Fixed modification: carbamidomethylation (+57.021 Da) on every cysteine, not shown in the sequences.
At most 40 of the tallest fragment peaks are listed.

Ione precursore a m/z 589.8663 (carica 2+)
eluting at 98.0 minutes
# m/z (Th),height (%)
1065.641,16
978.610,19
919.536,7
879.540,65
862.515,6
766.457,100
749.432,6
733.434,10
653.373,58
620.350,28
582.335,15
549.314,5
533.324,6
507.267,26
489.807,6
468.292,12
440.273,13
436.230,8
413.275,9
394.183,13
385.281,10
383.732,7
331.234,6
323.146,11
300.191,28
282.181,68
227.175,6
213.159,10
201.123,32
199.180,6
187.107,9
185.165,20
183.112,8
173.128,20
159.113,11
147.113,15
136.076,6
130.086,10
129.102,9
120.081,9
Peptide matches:
  LSVILANHAIK - near certain
Mods: none; Calculated mass: 1177.7183 Da; Precursor error: -0.2 ppm; Explained intensity: 88%; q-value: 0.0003; Termini: one end was not made by the enzyme
Fragment annotation: [(129.10, "y1-H2O"), (130.09, "y1-NH3"), (147.11, "y1"), (159.11, "SV-CO internal"), (173.13, "a2"), (183.11, "b2-H2O"), (185.17, "VI-CO internal"), (187.11, "SV internal"), (199.18, "IL-CO internal"), (201.12, "b2"), (213.16, "VI internal"), (227.18, "IL internal"), (282.18, "b3-H2O"), (300.19, "b3"), (323.15, "ANH internal"), (331.23, "y3"), (383.73, "y7^2+"), (385.28, "a4"), (394.18, "ANHA internal"), (413.28, "b4"), (436.23, "LANH internal"), (440.27, "y8^2+"), (468.29, "y4"), (489.81, "y9^2+"), (533.32, "y10^2+"), (582.34, "y5"), (653.37, "y6"), (749.43, "y7-NH3"), (766.46, "y7"), (862.52, "y8-NH3"), (879.54, "y8"), (919.54, "b9"), (978.61, "y9"), (1065.64, "y10")]

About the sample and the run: Digestion protease: trypsin. Fragmentation was carried out by HCD, with Orbitrap Exploris 480 as the instrument.